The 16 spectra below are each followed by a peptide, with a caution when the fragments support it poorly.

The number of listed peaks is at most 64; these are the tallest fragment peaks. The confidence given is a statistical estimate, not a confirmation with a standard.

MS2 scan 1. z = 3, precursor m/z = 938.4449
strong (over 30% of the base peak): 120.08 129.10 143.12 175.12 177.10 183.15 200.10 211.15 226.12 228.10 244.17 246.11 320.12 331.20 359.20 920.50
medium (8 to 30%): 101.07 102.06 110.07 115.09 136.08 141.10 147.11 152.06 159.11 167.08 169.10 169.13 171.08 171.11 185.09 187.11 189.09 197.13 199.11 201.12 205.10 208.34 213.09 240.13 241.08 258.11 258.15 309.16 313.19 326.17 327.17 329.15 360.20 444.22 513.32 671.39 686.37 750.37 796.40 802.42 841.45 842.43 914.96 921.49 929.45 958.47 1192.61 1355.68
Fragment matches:
147.11: y1 +K
244.17: y2 +P
189.09: b2 +TS
246.11: b3 +G
129.10: y1-H2O
313.19: y3-H3PO4
920.50: y8-H3PO4
1192.61: y11-H3PO4
1355.68: y12-H3PO4
914.96: y16-H3PO4^2+
958.47: y17-H3PO4^2+
171.08: b2-H2O
228.10: b3-H2O
240.13: int(SGI-H2O)
258.15: int(SGI)
309.16: int(PQT-H2O)
327.17: int(PQT)
329.15: int(AQE)
101.07: imm Q
102.06: imm E
120.08: imm F
136.08: imm Y
Peptide: TSGIAQEISPQTFYSNAPQRPES[+79.9663]PK (55%); TSGIAQEISPQTFYS[+79.9663]NAPQRPESPK (35%)

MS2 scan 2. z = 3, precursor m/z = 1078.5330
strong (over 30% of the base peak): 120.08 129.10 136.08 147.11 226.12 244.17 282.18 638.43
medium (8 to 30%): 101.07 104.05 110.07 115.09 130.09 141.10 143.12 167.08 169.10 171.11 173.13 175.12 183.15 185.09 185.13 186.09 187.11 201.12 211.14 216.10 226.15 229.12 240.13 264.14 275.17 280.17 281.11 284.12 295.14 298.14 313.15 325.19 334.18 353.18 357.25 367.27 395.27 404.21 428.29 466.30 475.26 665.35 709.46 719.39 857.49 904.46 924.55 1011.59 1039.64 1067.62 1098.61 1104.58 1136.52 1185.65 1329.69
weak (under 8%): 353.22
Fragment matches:
147.11: y1 +K
244.17: y2 +P
357.25: y3 +L
428.29: y4 +A
638.43: y6 +PL
709.46: y7 +A
924.55: y9 +SQ
1011.59: y10 +S
1098.61: y11 +S
1185.65: y12 +S
171.11: b2 +AV
334.18: b3 +Y
129.10: y1-H2O
130.09: y1-NH3
226.15: y2-H2O
1136.52: b11-H3PO4
143.12: a2
282.18: int(PIA)
353.22: int(APLA)
395.27: int(PIAL)
101.07: imm Q
136.08: imm Y
Peptide: AVYSDSYS[+79.9663]PIALDSVVSTLSSSSQAPLALPK (50%); AVYSDS[+79.9663]YSPIALDSVVSTLSSSSQAPLALPK (20%); AVYS[+79.9663]DSYSPIALDSVVSTLSSSSQAPLALPK (10%)

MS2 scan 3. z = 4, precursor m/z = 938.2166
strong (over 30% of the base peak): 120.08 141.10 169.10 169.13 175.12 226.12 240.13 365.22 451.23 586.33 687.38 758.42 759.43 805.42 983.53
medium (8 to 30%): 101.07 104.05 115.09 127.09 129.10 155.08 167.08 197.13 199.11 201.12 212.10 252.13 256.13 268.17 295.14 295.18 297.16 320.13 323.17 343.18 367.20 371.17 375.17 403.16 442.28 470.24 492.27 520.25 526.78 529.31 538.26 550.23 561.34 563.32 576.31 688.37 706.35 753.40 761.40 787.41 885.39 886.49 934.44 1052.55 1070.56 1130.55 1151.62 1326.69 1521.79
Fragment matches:
175.12: y1 +R
442.28: y4 +GPI
529.31: y5 +S
586.33: y6 +G
687.38: y7 +T
758.42: y8 +A
983.53: y10 +PQ
492.27: y10^2+
320.13: b3 +FDG
934.44: b9
1130.55: b11 +PV
1326.69: b13 +PV
1052.55: y11-H3PO4
526.78: y11-H3PO4^2+
1151.62: y12-H3PO4
576.31: y12-H3PO4^2+
1521.79: y16-H3PO4
761.40: y16-H3PO4^2+
550.23: b5-H2O
226.12: int(GPA)
240.13: int(PAA)
252.13: int(PGP)
256.13: int(SPA)
268.17: int(APV)
297.16: int(PAQ)
323.17: int(PGPA)
365.22: int(PAPV)
367.20: int(PTPA)
371.17: int(PAAM)
451.23: int(PGPAQ)
470.24: int(PAAMV)
538.26: int(PGPAQS)
561.34: int(PAPVPV)
563.32: int(PTPAPV)
101.07: imm Q
104.05: imm M
120.08: imm F
Peptide: FDGFTPTPAPVPVPGPAQSPAVPAAMVS[+79.9663]PQATGSGPIR (90%)
Formula: C166H258N43O52PS
Calculated mass: 3748.8324 Da
Intensity explained: 61%

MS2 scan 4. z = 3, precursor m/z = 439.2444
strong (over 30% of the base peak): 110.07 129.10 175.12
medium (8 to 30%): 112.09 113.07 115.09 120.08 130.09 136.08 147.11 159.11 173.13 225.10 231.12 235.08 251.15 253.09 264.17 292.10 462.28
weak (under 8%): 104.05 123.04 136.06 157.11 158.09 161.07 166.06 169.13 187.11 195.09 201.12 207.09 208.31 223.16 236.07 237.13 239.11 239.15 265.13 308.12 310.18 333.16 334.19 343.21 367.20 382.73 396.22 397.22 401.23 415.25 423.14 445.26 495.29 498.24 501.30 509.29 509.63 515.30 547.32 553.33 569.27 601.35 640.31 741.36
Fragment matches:
147.11: y1 +K
310.18: y2 +Y
367.20: y3 +G
498.24: y4 +M
569.27: y5 +A
640.31: y6 +A
741.36: y7 +T
462.28: b4
129.10: y1-H2O
130.09: y1-NH3
445.26: b4-NH3
401.23: b8-NH3^2+
334.19: int(PVH)
104.05: imm M
110.07: imm H
136.08: imm Y
Peptide: KPVHLTAAMGYK (99%)
Formula: C60H98N16O15S
Calculated mass: 1314.7118 Da
Intensity explained: 38%

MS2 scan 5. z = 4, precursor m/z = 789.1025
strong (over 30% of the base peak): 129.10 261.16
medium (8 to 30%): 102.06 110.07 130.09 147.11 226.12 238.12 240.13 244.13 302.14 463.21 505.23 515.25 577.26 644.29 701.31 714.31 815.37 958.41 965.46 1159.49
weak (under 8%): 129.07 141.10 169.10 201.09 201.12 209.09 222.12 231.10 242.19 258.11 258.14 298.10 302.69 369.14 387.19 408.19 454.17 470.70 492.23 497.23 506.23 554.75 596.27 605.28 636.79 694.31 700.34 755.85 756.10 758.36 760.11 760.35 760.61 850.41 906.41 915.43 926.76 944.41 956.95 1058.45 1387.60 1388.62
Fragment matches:
147.11: y1 +K
261.16: y2 +N
463.21: y4 +SD
577.26: y5 +N
714.31: y6 +H
815.37: y7 +T
408.19: y7^2+
944.41: y8 +E
1058.45: y9 +N
1159.49: y10 +T
636.79: y11^2+ +I
1387.60: y12 +D
694.31: y12^2+
758.36: y13^2+ +K
850.41: y15^2+ +AL
965.46: y17^2+ +TE
258.14: b2 +KE
387.19: b3 +E
515.25: b5 +GA
644.29: b6 +E
701.31: b7 +G
926.76: b26^3+
129.10: y1-H2O
130.09: y1-NH3
244.13: y2-NH3
906.41: y16-NH3^2+
956.95: y17-NH3^2+
240.13: b2-H2O
958.41: b10-H3PO4
129.07: int(GA)
141.10: int(PA-CO)
169.10: int(PA)
201.09: int(AE)
231.10: int(TE)
242.19: int(LK)
258.11: int(EGA)
302.14: int(ATE)
454.17: int(HNSD)
102.06: imm E
110.07: imm H
Peptide: KEEGAEGSTS[+79.9663]PATEALKDITNETHNSDNK (70%); KEEGAEGS[+79.9663]TSPATEALKDITNETHNSDNK (15%); KEEGAEGST[+79.9663]SPATEALKDITNETHNSDNK (15%)

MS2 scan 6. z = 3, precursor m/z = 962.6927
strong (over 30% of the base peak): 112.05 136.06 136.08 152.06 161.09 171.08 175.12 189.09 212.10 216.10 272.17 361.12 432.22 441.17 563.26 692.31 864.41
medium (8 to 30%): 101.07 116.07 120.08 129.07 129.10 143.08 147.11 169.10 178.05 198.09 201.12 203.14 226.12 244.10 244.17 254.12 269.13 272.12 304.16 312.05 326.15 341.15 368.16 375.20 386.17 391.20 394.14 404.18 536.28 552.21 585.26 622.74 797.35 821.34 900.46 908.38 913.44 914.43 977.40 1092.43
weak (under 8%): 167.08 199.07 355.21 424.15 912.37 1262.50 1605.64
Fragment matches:
175.12: y1 +R
304.16: y2 +E
375.20: y3 +A
432.22: y4 +G
563.26: y5 +M
692.31: y6 +E
821.34: y7 +E
908.38: y8 +S
189.09: b2 +TS
404.18: b4 +TN
977.40: y9-H3PO4
1092.43: y10-H3PO4
171.08: b2-H2O
272.12: b3-H2O
386.17: b4-H2O
161.09: a2
326.15: int(NPN)
441.17: int(PNND)
101.07: imm Q
Peptide: TSTNPNNDQLDDLS[+79.9663]TDS[+79.9663]SEEMGAER (70%); TSTNPNNDQLDDLST[+79.9663]DS[+79.9663]SEEMGAER (25%)

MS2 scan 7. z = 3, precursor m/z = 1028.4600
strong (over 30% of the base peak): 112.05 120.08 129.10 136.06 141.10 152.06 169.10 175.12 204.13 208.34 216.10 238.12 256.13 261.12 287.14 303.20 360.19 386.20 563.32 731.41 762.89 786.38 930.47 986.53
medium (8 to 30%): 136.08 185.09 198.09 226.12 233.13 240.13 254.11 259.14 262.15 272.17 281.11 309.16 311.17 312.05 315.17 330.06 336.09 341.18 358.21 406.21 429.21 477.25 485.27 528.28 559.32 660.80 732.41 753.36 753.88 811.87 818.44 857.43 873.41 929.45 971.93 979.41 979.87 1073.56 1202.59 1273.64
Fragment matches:
204.13: y2 +GK
303.20: y3 +V
563.32: y5 +PY
731.41: y7 +PA
818.44: y8 +S
986.53: y10 +PA
1073.56: y11 +S
1202.59: y12 +E
1273.64: y13 +A
216.10: b3 +ASG
287.14: b4 +A
386.20: b5 +V
485.27: b6 +V
129.10: y1-H2O
528.28: y11-H2O^2+
198.09: b3-H2O
259.14: a4
358.21: a5
238.12: int(SPA-H2O)
240.13: int(APA)
256.13: int(SPA)
311.17: int(PAAA)
315.17: int(SGAV)
336.09: int(S[+79.9663]PA)
360.19: int(PYV)
429.21: int(PAPY)
136.08: imm Y
Peptide: ASGAVVGSGTNS[+79.9663]PAPAS[+79.9663]PAAAESPASPAPYVGK (50%); ASGAVVGS[+79.9663]GTNS[+79.9663]PAPASPAAAESPASPAPYVGK (15%); ASGAVVGSGT[+79.9663]NS[+79.9663]PAPASPAAAESPASPAPYVGK (10%); ASGAVVGS[+79.9663]GTNSPAPAS[+79.9663]PAAAESPASPAPYVGK (10%)

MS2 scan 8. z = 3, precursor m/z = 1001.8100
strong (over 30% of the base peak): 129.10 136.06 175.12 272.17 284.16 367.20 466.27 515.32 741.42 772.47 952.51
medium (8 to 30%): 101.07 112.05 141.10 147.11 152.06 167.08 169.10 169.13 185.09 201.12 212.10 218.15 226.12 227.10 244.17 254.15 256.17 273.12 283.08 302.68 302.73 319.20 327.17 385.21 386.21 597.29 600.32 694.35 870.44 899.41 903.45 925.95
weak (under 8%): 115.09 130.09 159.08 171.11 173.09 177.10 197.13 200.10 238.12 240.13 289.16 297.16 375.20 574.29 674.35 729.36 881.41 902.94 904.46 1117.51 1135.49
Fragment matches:
147.11: y1 +K
218.15: y2 +A
319.20: y3 +T
515.32: y5 +PV
741.42: y7 +PE
952.51: y9 +PN
925.95: y18^2+
129.10: y1-H2O
130.09: y1-NH3
201.12: y2-NH3
1135.49: b10-H2O
101.07: imm Q
Peptide: KLST[+79.9663]EPTQSTPPTTAESSQPNPEPVTAK (30%); KLS[+79.9663]TEPTQSTPPTTAESSQPNPEPVTAK (25%); KLSTEPT[+79.9663]QSTPPTTAESSQPNPEPVTAK (10%); KLSTEPTQST[+79.9663]PPTTAESSQPNPEPVTAK (10%)

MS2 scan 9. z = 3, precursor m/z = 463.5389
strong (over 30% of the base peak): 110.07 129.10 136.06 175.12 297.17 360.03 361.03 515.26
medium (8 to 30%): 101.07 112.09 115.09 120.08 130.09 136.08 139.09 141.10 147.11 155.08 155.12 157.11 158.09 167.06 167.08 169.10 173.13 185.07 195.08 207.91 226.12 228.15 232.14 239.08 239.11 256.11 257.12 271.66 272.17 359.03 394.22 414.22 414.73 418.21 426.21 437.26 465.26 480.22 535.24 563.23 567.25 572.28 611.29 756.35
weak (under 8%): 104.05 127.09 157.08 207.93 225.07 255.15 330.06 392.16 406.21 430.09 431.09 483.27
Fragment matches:
175.12: y1 +R
480.22: y4 +SSM
567.25: y5 +S
228.15: b2 +RA
157.11: y1-H2O
158.09: y1-NH3
297.17: b3-H3PO4
426.21: b4-H3PO4
611.29: b6-H3PO4
406.21: b8-H3PO4^2+
104.05: imm M
112.09: imm R-NH3
Peptide: RAS[+79.9663]EANISSSMR (98%)
Formula: C50H90N19O23PS
Calculated mass: 1387.5915 Da
Intensity explained: 22%

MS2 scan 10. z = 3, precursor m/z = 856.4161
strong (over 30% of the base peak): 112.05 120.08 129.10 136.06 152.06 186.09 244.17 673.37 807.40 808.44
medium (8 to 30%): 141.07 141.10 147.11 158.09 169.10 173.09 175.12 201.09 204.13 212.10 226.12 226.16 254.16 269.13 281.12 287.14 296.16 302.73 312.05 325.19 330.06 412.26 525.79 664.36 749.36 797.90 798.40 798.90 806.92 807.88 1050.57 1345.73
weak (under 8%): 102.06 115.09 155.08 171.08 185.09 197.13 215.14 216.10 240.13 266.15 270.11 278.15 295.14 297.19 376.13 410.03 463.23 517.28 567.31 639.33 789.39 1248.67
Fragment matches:
147.11: y1 +K
244.17: y2 +P
412.26: y4 +PA
1050.57: y10
525.79: y10^2+
1248.67: y12 +PT
1345.73: y13 +P
673.37: y13^2+
186.09: b2 +NA
287.14: b3 +T
129.10: y1-H2O
226.16: y2-H2O
297.19: y3-H2O
517.28: y10-NH3^2+
567.31: y11-H2O^2+
664.36: y13-H2O^2+
269.13: b3-H2O
270.11: b3-NH3
158.09: a2
240.13: int(AAP)
266.15: int(APP)
278.15: int(PPT-H2O)
296.16: int(PPT)
325.19: int(PQV)
Peptide: NATSS[+79.9663]PQVTNAAPPTPNQGNKPAPK (70%); NATSSPQVT[+79.9663]NAAPPTPNQGNKPAPK (10%); NATS[+79.9663]SPQVTNAAPPTPNQGNKPAPK (10%)

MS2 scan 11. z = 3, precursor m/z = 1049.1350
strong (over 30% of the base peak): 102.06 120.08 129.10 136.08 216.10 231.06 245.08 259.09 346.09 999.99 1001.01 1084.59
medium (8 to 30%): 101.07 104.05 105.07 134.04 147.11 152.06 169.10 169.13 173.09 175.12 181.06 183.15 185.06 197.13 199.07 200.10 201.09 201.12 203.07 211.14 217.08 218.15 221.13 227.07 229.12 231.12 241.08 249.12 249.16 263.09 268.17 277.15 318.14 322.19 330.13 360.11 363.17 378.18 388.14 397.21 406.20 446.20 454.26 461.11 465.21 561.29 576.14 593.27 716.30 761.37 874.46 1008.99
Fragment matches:
147.11: y1 +K
218.15: y2 +A
561.29: y5 +DEV
761.37: y7 +AE
874.46: y8 +L
1084.59: y10 +PI
129.10: y1-H2O
201.12: y2-NH3
169.10: b2-NH3
716.30: b8-H3PO4
102.06: imm E
104.05: imm M
136.08: imm Y
Peptide: GKSMDGS[+79.9663]APVAEEEEEYTAPILAEDEVAK (50%); GKS[+79.9663]MDGSAPVAEEEEEYTAPILAEDEVAK (20%); GKSMDGSAPVAEEEEEY[+79.9663]TAPILAEDEVAK (15%)

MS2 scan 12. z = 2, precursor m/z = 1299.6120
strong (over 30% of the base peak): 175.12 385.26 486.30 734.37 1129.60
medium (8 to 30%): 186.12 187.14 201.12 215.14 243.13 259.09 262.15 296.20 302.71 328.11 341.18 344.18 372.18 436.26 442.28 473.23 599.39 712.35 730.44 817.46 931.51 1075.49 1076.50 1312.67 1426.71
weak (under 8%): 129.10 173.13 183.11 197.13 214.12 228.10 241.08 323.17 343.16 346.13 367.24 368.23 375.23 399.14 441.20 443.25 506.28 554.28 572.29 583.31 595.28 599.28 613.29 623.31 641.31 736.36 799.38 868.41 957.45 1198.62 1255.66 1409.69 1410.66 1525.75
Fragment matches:
175.12: y1 +R
385.26: y3 +PI
486.30: y4 +T
599.39: y5 +L
817.46: y7 +SM
931.51: y8 +N
1129.60: y10 +PT
1410.66: y13 +GGS[+79.9663]
201.12: b2 +VT
443.25: b4 +IE
572.29: b5 +E
367.24: y3-H2O
368.23: y3-NH3
1198.62: y11-H3PO4
1255.66: y12-H3PO4
1312.67: y13-H3PO4
1426.71: y14-H3PO4
183.11: b2-H2O
296.20: b3-H2O
554.28: b5-H2O
641.31: b6-H2O
712.35: b7-H2O
799.38: b8-H2O
957.45: b10-H2O
173.13: a2
186.12: int(VN-CO)
187.14: int(TI-CO)
197.13: int(TI-H2O)
214.12: int(VN)
215.14: int(TI)
241.08: int(EE-H2O)
243.13: int(IE)
259.09: int(EE)
328.11: int(EES-H2O)
344.18: int(TIE)
346.13: int(EES)
372.18: int(IEE)
473.23: int(TIEE)
Peptide: VTIEESASSAVNGGS[+79.9663]PTNSMLTPIR (99%)
Formula: C104H177N30O43PS
Calculated mass: 2597.2044 Da
Intensity explained: 73%

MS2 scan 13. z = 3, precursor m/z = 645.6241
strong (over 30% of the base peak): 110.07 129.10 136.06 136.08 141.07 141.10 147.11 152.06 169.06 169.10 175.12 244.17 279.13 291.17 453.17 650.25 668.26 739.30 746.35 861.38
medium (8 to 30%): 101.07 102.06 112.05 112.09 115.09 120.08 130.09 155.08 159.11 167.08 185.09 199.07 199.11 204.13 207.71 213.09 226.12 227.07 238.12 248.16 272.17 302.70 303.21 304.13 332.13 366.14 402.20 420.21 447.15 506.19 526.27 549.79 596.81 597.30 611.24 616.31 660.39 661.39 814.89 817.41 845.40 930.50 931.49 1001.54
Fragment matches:
147.11: y1 +K
204.13: y2 +G
291.17: y3 +S
420.21: y4 +E
366.14: b3 +[+42.0106]-ADH
453.17: b4 +S
611.24: b6 +AS
668.26: b7 +G
739.30: b8 +A
129.10: y1-H2O
130.09: y1-NH3
402.20: y4-H2O
817.41: y8-H3PO4
930.50: y9-H3PO4
1001.54: y10-H3PO4
549.79: y11-H3PO4^2+
650.25: b7-H2O
226.12: int(GAP)
102.06: imm E
110.07: imm H
Peptide: [+42.0106]-ADHSASGAPALST[+79.9663]NIESGK (55%); [+42.0106]-ADHSASGAPALS[+79.9663]TNIESGK (45%)

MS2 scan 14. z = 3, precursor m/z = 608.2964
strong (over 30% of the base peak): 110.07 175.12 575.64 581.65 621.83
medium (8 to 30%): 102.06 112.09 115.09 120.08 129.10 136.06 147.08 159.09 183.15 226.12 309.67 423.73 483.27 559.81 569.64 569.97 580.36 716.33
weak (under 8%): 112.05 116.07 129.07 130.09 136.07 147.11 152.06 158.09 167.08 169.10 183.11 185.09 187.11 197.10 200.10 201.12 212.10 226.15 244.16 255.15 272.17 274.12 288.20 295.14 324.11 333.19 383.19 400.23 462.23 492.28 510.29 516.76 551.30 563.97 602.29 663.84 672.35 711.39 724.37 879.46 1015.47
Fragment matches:
175.12: y1 +R
333.19: y3 +SA
462.23: y4 +E
309.67: y5^2+ +R
423.73: y7^2+ +ID
516.76: y9^2+ +GE
621.83: y11^2+ +PL
400.23: b4
158.09: y1-NH3
716.33: y6-NH3
226.12: b3-H2O
483.27: b5-H3PO4
575.64: p-H3PO4^3+
602.29: p-H2O^3+
169.10: int(SV-H2O)
187.11: int(SV)
102.06: imm E
112.09: imm R-NH3
Peptide: GSVRT[+79.9663]PLGEIDRESAR (95%); GS[+79.9663]VRTPLGEIDRESAR (5%)
Formula: C71H124N25O29P
Calculated mass: 1821.8734 Da
Intensity explained: 45%

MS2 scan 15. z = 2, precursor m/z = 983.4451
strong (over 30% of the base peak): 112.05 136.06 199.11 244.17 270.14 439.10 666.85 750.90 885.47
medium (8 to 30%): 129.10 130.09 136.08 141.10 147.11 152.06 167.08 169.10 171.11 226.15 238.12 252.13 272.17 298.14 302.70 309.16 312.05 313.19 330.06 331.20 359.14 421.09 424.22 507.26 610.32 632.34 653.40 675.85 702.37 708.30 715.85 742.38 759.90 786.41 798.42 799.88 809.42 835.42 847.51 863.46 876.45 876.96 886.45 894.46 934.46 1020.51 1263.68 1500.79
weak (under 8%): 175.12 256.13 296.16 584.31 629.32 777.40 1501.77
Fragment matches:
147.11: y1 +K
244.17: y2 +P
708.30: y6
199.11: b2 +TP
270.14: b3 +A
129.10: y1-H2O
130.09: y1-NH3
226.15: y2-H2O
313.19: y3-H3PO4
610.32: y6-H3PO4
1263.68: y12-H3PO4
632.34: y12-H3PO4^2+
799.88: y15-H3PO4^2+
252.13: b3-H2O
507.26: b6-H3PO4
171.11: a2
934.46: p-H3PO4^2+
298.14: int(PEA)
Peptide: TPAPAS[+79.9663]PEASRIPAES[+79.9663]PK (80%); TPAPAS[+79.9663]PEAS[+79.9663]RIPAESPK (10%)

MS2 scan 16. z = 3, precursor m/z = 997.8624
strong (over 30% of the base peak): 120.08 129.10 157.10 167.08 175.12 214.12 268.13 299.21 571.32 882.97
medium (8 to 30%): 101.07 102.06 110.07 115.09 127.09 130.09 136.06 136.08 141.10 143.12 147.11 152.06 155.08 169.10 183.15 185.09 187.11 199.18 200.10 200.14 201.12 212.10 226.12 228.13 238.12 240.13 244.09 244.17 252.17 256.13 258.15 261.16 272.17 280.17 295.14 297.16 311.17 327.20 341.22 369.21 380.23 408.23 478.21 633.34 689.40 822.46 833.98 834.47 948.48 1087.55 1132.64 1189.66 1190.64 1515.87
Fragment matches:
175.12: y1 +R
689.40: y6
1132.64: y10
1189.66: y11 +G
1515.87: y14 +PTK
1190.64: y22^2+
157.10: b2 +VG
214.12: b3 +G
327.20: b4 +L
129.10: a2
299.21: a4
228.13: int(GGL)
238.12: int(PSA-H2O)
256.13: int(PSA)
369.21: int(PSAI)
101.07: imm Q
Peptide: VGGLPSTPSAITLTT[+79.9663]PTKGQTTISNVTLR (55%); VGGLPSTPSAITLT[+79.9663]TPTKGQTTISNVTLR (10%); VGGLPSTPSAIT[+79.9663]LTTPTKGQTTISNVTLR (5%); VGGLPSTPS[+79.9663]AITLTTPTKGQTTISNVTLR (5%)

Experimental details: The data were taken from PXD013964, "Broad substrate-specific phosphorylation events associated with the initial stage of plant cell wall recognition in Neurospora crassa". The sample comes from Neurospora crassa. Mycelia lysed, reduced, alkylated, trypsin digested, C18 desalted; 200 µg peptides enriched for phosphopeptides by Fe3+-NTA IMAC; label-free LC-MS/MS on Q Exactive (HF) for global and phospho-proteome. enzyme=trypsin.